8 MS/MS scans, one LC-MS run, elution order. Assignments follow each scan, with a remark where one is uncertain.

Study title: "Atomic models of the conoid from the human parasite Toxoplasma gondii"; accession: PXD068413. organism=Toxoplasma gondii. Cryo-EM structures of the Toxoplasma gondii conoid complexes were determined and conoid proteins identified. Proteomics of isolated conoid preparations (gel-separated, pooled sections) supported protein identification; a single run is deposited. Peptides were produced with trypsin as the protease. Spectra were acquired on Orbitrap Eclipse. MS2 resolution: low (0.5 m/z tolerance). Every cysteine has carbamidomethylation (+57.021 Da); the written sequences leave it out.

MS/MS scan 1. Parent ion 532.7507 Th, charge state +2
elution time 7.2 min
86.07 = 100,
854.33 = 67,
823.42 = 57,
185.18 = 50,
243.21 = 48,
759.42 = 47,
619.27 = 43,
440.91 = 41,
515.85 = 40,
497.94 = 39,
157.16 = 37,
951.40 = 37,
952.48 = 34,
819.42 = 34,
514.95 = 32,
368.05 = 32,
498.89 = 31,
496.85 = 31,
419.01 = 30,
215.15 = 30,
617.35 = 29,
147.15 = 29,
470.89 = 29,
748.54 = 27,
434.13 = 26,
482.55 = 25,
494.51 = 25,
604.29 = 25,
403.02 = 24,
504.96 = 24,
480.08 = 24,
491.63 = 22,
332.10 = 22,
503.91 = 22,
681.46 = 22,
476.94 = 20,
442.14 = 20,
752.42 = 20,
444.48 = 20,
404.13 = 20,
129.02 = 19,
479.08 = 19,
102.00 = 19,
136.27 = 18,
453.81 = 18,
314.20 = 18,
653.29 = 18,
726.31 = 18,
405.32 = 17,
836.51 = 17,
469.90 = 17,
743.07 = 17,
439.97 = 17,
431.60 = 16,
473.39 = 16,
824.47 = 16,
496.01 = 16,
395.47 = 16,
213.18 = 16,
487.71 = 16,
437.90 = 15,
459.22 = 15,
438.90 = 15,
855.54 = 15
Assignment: LAEM(ox)EEAQK (45%)
Ions assigned:
86.07 = 100 [unassigned],
854.33 = 67 [unassigned],
823.42 = 57 [unassigned],
185.18 = 50 [b2+],
243.21 = 48 [unassigned],
759.42 = 47 [unassigned],
619.27 = 43 [unassigned],
440.91 = 41 [y7++],
515.85 = 40 [unassigned],
497.94 = 39 [unassigned],
157.16 = 37 [a2+],
951.40 = 37 [y8+],
952.48 = 34 [unassigned],
819.42 = 34 [unassigned],
514.95 = 32 [unassigned],
368.05 = 32 [unassigned],
498.89 = 31 [unassigned],
496.85 = 31 [unassigned],
419.01 = 30 [unassigned],
215.15 = 30 [unassigned],
617.35 = 29 [unassigned],
147.15 = 29 [y1+],
470.89 = 29 [unassigned],
748.54 = 27 [unassigned],
434.13 = 26 [unassigned],
482.55 = 25 [unassigned],
494.51 = 25 [unassigned],
604.29 = 25 [y5+],
403.02 = 24 [unassigned],
504.96 = 24 [unassigned],
480.08 = 24 [unassigned],
491.63 = 22 [unassigned],
332.10 = 22 [unassigned],
503.91 = 22 [unassigned],
681.46 = 22 [unassigned],
476.94 = 20 [unassigned],
442.14 = 20 [unassigned],
752.42 = 20 [unassigned],
444.48 = 20 [unassigned],
404.13 = 20 [unassigned],
129.02 = 19 [unassigned],
479.08 = 19 [unassigned],
102.00 = 19 [unassigned],
136.27 = 18 [unassigned],
453.81 = 18 [unassigned],
314.20 = 18 [b3+],
653.29 = 18 [unassigned],
726.31 = 18 [unassigned],
405.32 = 17 [unassigned],
836.51 = 17 [unassigned],
469.90 = 17 [unassigned],
743.07 = 17 [unassigned],
439.97 = 17 [unassigned],
431.60 = 16 [unassigned],
473.39 = 16 [unassigned],
824.47 = 16 [unassigned],
496.01 = 16 [unassigned],
395.47 = 16 [unassigned],
213.18 = 16 [unassigned],
487.71 = 16 [unassigned],
437.90 = 15 [unassigned],
459.22 = 15 [unassigned],
438.90 = 15 [unassigned],
855.54 = 15 [unassigned]

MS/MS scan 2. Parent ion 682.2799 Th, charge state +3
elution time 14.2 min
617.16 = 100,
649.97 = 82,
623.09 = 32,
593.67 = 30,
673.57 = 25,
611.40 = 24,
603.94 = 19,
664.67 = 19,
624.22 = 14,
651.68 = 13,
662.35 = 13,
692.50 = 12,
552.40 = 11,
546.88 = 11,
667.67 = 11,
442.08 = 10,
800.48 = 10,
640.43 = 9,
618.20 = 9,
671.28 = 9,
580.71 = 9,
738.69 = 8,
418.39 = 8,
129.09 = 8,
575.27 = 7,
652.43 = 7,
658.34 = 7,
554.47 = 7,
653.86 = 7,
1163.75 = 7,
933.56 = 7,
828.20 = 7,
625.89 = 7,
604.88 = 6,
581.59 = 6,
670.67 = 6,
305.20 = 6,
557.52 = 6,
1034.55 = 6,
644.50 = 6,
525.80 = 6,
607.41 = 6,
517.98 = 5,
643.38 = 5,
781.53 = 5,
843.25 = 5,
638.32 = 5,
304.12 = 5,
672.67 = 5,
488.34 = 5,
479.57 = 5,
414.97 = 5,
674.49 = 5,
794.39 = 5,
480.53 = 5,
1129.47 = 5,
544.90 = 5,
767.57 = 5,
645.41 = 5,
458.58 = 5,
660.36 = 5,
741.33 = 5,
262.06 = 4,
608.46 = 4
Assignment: not identified

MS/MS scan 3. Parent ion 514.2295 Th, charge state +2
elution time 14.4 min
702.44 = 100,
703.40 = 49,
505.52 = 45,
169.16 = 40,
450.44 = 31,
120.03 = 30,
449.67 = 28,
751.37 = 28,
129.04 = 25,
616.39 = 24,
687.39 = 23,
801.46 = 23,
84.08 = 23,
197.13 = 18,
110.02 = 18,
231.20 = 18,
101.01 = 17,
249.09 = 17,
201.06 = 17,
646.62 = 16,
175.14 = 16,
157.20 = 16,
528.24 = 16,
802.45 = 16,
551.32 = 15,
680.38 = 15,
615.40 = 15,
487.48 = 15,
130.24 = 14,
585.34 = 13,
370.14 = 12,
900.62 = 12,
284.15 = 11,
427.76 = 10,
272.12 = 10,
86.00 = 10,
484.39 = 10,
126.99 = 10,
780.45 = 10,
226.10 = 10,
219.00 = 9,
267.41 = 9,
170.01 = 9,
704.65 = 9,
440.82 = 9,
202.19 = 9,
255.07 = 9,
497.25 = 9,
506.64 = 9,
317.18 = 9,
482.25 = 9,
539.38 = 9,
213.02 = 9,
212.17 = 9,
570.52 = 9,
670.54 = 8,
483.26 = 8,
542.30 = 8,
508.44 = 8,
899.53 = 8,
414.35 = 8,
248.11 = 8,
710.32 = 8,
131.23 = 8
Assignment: EFAETM(ox)QR (90%)
Ions assigned:
702.44 = 100 [unassigned],
703.40 = 49 [unassigned],
505.52 = 45 [precursor-H2O++],
169.16 = 40 [unassigned],
450.44 = 31 [y3+],
120.03 = 30 [F immonium],
449.67 = 28 [unassigned],
751.37 = 28 [y6+],
129.04 = 25 [unassigned],
616.39 = 24 [unassigned],
687.39 = 23 [unassigned],
801.46 = 23 [unassigned],
84.08 = 23 [unassigned],
197.13 = 18 [unassigned],
110.02 = 18 [unassigned],
231.20 = 18 [unassigned],
101.01 = 17 [unassigned],
249.09 = 17 [a2+],
201.06 = 17 [unassigned],
646.62 = 16 [unassigned],
175.14 = 16 [y1+],
157.20 = 16 [y1-H2O+],
528.24 = 16 [unassigned],
802.45 = 16 [unassigned],
551.32 = 15 [y4+],
680.38 = 15 [y5+],
615.40 = 15 [unassigned],
487.48 = 15 [unassigned],
130.24 = 14 [unassigned],
585.34 = 13 [unassigned],
370.14 = 12 [unassigned],
900.62 = 12 [unassigned],
284.15 = 11 [unassigned],
427.76 = 10 [unassigned],
272.12 = 10 [unassigned],
86.00 = 10 [unassigned],
484.39 = 10 [unassigned],
126.99 = 10 [unassigned],
780.45 = 10 [unassigned],
226.10 = 10 [unassigned],
219.00 = 9 [unassigned],
267.41 = 9 [unassigned],
170.01 = 9 [unassigned],
704.65 = 9 [unassigned],
440.82 = 9 [unassigned],
202.19 = 9 [unassigned],
255.07 = 9 [unassigned],
497.25 = 9 [unassigned],
506.64 = 9 [unassigned],
317.18 = 9 [unassigned],
482.25 = 9 [unassigned],
539.38 = 9 [unassigned],
213.02 = 9 [unassigned],
212.17 = 9 [unassigned],
570.52 = 9 [unassigned],
670.54 = 8 [unassigned],
483.26 = 8 [unassigned],
542.30 = 8 [unassigned],
508.44 = 8 [unassigned],
899.53 = 8 [unassigned],
414.35 = 8 [unassigned],
248.11 = 8 [unassigned],
710.32 = 8 [unassigned],
131.23 = 8 [unassigned]

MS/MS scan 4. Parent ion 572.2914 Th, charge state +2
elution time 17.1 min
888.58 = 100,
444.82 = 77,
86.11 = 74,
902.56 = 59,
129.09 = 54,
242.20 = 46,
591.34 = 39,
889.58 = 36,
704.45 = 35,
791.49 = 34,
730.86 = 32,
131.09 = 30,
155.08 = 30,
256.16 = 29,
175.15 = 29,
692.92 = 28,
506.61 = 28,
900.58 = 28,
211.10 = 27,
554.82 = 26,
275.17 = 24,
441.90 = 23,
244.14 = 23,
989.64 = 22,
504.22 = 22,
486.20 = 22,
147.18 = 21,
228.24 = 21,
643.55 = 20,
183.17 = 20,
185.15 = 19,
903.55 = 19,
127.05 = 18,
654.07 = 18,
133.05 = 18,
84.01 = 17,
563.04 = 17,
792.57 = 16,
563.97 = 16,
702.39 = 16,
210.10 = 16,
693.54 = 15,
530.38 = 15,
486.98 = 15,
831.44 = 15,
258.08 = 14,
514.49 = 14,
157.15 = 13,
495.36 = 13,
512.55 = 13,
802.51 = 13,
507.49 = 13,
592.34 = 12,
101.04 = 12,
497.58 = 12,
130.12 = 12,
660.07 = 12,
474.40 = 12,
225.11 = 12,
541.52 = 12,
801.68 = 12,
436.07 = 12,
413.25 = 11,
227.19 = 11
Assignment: GPTPSLSSGQGR (95%)
Ions assigned:
888.58 = 100 [y9+],
444.82 = 77 [y9++],
86.11 = 74 [L/I immonium],
902.56 = 59 [unassigned],
129.09 = 54 [unassigned],
242.20 = 46 [unassigned],
591.34 = 39 [y6+],
889.58 = 36 [y9+ isotope],
704.45 = 35 [y7+],
791.49 = 34 [y8+],
730.86 = 32 [unassigned],
131.09 = 30 [unassigned],
155.08 = 30 [b2+],
256.16 = 29 [b3+],
175.15 = 29 [y1+],
692.92 = 28 [unassigned],
506.61 = 28 [unassigned],
900.58 = 28 [unassigned],
211.10 = 27 [unassigned],
554.82 = 26 [unassigned],
275.17 = 24 [unassigned],
441.90 = 23 [unassigned],
244.14 = 23 [unassigned],
989.64 = 22 [y10+],
504.22 = 22 [y5+],
486.20 = 22 [unassigned],
147.18 = 21 [unassigned],
228.24 = 21 [a3+],
643.55 = 20 [unassigned],
183.17 = 20 [unassigned],
185.15 = 19 [unassigned],
903.55 = 19 [unassigned],
127.05 = 18 [a2+],
654.07 = 18 [unassigned],
133.05 = 18 [unassigned],
84.01 = 17 [unassigned],
563.04 = 17 [unassigned],
792.57 = 16 [y8+ isotope],
563.97 = 16 [unassigned],
702.39 = 16 [unassigned],
210.10 = 16 [unassigned],
693.54 = 15 [unassigned],
530.38 = 15 [unassigned],
486.98 = 15 [unassigned],
831.44 = 15 [unassigned],
258.08 = 14 [unassigned],
514.49 = 14 [unassigned],
157.15 = 13 [y1-H2O+],
495.36 = 13 [y10++],
512.55 = 13 [unassigned],
802.51 = 13 [unassigned],
507.49 = 13 [unassigned],
592.34 = 12 [y6+ isotope],
101.04 = 12 [unassigned],
497.58 = 12 [unassigned],
130.12 = 12 [unassigned],
660.07 = 12 [unassigned],
474.40 = 12 [unassigned],
225.11 = 12 [unassigned],
541.52 = 12 [unassigned],
801.68 = 12 [unassigned],
436.07 = 12 [unassigned],
413.25 = 11 [unassigned],
227.19 = 11 [unassigned]

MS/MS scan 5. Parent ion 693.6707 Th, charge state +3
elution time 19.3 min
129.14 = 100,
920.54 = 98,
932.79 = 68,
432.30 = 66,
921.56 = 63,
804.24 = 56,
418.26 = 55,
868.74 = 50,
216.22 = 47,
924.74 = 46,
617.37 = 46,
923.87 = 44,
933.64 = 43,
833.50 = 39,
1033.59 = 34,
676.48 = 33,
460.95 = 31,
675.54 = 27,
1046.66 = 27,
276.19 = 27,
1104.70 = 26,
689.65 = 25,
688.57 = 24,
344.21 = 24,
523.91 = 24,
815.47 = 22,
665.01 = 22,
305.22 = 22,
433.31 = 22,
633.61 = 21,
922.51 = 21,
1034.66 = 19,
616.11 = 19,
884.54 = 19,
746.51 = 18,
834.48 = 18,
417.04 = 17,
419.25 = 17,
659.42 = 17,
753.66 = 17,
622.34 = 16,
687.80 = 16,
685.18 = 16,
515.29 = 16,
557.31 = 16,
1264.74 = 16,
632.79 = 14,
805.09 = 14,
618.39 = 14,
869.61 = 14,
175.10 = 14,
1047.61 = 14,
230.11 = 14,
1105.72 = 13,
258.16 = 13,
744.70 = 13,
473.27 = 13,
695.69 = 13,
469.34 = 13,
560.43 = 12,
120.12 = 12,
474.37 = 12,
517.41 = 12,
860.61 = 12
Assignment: unknown

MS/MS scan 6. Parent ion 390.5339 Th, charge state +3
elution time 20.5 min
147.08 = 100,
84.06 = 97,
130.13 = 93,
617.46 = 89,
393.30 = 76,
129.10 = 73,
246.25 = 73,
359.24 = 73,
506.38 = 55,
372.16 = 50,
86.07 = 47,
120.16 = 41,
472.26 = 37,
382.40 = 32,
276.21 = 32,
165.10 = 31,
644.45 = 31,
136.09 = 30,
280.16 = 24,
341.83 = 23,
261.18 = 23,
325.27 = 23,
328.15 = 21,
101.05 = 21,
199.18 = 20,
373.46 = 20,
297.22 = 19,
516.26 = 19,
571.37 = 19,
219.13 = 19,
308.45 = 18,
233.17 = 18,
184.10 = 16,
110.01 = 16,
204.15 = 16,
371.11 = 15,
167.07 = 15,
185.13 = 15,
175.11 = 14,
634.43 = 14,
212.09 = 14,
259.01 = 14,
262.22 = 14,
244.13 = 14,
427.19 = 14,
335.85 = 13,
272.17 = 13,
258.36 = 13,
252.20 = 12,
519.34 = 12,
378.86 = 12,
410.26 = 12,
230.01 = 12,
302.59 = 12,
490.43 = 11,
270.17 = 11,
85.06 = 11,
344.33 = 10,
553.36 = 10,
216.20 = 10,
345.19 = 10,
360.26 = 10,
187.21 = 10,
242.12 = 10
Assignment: none found

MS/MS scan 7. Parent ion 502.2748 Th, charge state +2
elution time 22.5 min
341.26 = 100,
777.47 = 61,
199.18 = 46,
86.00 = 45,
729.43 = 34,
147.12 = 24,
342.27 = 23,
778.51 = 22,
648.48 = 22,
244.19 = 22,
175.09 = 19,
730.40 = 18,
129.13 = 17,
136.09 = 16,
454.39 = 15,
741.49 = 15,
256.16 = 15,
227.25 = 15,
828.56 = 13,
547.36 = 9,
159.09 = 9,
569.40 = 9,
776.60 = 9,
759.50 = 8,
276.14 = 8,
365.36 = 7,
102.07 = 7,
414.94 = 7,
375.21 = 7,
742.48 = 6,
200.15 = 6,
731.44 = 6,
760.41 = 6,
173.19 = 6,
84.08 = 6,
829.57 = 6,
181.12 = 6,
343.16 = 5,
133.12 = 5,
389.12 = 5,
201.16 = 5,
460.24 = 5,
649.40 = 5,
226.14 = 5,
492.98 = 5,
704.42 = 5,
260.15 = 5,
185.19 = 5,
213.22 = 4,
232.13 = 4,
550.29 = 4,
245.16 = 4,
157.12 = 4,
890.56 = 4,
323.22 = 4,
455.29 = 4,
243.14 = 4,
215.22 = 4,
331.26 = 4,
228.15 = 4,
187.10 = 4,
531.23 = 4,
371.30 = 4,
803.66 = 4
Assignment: LIETSEVGR (99%)
Ions assigned:
341.26 = 100 [unassigned],
777.47 = 61 [y7+],
199.18 = 46 [a2+],
86.00 = 45 [unassigned],
729.43 = 34 [unassigned],
147.12 = 24 [unassigned],
342.27 = 23 [unassigned],
778.51 = 22 [y7+ isotope],
648.48 = 22 [y6+],
244.19 = 22 [unassigned],
175.09 = 19 [y1+],
730.40 = 18 [unassigned],
129.13 = 17 [unassigned],
136.09 = 16 [unassigned],
454.39 = 15 [unassigned],
741.49 = 15 [unassigned],
256.16 = 15 [unassigned],
227.25 = 15 [b2+],
828.56 = 13 [unassigned],
547.36 = 9 [y5+],
159.09 = 9 [unassigned],
569.40 = 9 [unassigned],
776.60 = 9 [unassigned],
759.50 = 8 [y7-H2O+],
276.14 = 8 [unassigned],
365.36 = 7 [unassigned],
102.07 = 7 [unassigned],
414.94 = 7 [unassigned],
375.21 = 7 [unassigned],
742.48 = 6 [unassigned],
200.15 = 6 [unassigned],
731.44 = 6 [unassigned],
760.41 = 6 [unassigned],
173.19 = 6 [unassigned],
84.08 = 6 [unassigned],
829.57 = 6 [unassigned],
181.12 = 6 [unassigned],
343.16 = 5 [unassigned],
133.12 = 5 [unassigned],
389.12 = 5 [unassigned],
201.16 = 5 [unassigned],
460.24 = 5 [y4+],
649.40 = 5 [y6+ isotope],
226.14 = 5 [unassigned],
492.98 = 5 [unassigned],
704.42 = 5 [unassigned],
260.15 = 5 [unassigned],
185.19 = 5 [unassigned],
213.22 = 4 [unassigned],
232.13 = 4 [y2+],
550.29 = 4 [unassigned],
245.16 = 4 [unassigned],
157.12 = 4 [y1-H2O+],
890.56 = 4 [y8+],
323.22 = 4 [unassigned],
455.29 = 4 [unassigned],
243.14 = 4 [unassigned],
215.22 = 4 [y2-NH3+],
331.26 = 4 [y3+],
228.15 = 4 [unassigned],
187.10 = 4 [unassigned],
531.23 = 4 [unassigned],
371.30 = 4 [unassigned],
803.66 = 4 [unassigned]

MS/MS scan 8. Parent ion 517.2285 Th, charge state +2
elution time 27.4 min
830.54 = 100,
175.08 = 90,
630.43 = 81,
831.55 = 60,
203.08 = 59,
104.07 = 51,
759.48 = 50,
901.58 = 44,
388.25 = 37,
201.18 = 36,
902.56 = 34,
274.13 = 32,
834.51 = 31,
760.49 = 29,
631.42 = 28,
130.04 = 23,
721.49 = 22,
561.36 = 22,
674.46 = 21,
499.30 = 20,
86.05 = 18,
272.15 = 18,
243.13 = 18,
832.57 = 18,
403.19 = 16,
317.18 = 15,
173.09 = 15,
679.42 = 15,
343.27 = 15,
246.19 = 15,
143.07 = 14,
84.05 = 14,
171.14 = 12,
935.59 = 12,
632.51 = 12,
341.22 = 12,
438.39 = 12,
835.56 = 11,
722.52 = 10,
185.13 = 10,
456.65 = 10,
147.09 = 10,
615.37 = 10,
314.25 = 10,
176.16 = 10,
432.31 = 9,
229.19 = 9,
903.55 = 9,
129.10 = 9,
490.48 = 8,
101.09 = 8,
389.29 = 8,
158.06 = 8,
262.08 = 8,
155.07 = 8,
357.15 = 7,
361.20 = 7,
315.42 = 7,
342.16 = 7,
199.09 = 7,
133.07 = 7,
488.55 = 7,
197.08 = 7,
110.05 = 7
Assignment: no confident match